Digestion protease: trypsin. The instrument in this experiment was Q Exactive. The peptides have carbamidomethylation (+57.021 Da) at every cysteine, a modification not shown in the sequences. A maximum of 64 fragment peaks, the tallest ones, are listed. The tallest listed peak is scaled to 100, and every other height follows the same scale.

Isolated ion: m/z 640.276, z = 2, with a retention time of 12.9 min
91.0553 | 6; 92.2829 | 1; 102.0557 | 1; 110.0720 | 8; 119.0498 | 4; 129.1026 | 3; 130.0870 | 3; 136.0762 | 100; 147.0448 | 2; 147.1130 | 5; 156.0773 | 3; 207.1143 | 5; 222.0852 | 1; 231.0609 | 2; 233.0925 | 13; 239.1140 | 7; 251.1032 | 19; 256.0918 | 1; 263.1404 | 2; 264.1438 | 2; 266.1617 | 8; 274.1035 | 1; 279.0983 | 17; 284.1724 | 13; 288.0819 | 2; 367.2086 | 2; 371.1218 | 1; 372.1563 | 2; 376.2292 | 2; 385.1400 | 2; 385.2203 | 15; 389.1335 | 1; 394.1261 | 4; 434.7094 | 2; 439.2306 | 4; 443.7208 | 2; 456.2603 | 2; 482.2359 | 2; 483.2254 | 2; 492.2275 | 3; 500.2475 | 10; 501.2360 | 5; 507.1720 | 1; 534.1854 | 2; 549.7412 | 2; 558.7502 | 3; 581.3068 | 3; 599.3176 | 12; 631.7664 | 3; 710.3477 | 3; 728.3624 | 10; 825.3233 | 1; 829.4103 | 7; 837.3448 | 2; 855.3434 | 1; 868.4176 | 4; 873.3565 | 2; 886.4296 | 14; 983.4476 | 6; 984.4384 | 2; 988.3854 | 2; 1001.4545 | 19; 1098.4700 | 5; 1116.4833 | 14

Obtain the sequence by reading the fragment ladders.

The precursor is at m/z 640.276, its charge is 2+, and its neutral mass is 1278.537 Da.

Here is the y series, read from the C-terminus and starting from water plus a proton (19.018):
y1 147.1130: +128.0952 = K
y2 284.1724: +137.0594 = H
y3 385.2203: +101.0479 = T
y4 500.2475: +115.0272 = D
y5 599.3176: +99.0701 = V
y6 728.3624: +129.0448 = E
y7 829.4103: +101.0479 = T
y8 886.4296: +57.0193 = G
y9 1001.4545: +115.0249 = D
y10 1116.4833: +115.0288 = D
The whole peptide (MH+) lies 163.06 above the last y ion, matching Y

b series, reading in from the N-terminus, initial value a proton (1.007):
b2 279.0983: +278.0910 = a gap that fits D + Y, or F + M, or M + M(+15.99) (order open)
b3 394.1261: +115.0278 = D

Peptide matched to the spectrum: YDDGTEVDTHK, computed mass 1278.536 Da.

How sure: confident
Peak identities: imm E at 102.0557 | imm H at 110.0720 | y1-H2O at 129.1026 | y1-NH3 at 130.0870 | imm Y at 136.0762 | y1 at 147.1130 | internal-DD at 231.0609 | internal-TH at 239.1140 | a2 at 251.1032 | internal-DGT-H2O at 256.0918 | y2-H2O at 266.1617 | internal-DGT at 274.1035 | b2 at 279.0983 | y2 at 284.1724 | internal-DDG at 288.0819 | y3-H2O at 367.2086 | y3 at 385.2203 | internal-DDGT at 389.1335 | b3 at 394.1261 | y8-H2O++ at 434.7094 | y8++ at 443.7208 | y4-H2O at 482.2359 | y4-NH3 at 483.2254 | y9-H2O++ at 492.2275 | y4 at 500.2475 | y9++ at 501.2360 | b5-H2O at 534.1854 | y10-H2O++ at 549.7412 | y10++ at 558.7502 | y5-H2O at 581.3068 | y5 at 599.3176 | p-NH3++ at 631.7664 | y6-H2O at 710.3477 | y6 at 728.3624 | y7 at 829.4103 | y8-H2O at 868.4176 | y8 at 886.4296 | y9-H2O at 983.4476 | y9-NH3 at 984.4384 | y9 at 1001.4545 | y10-H2O at 1098.4700 | y10 at 1116.4833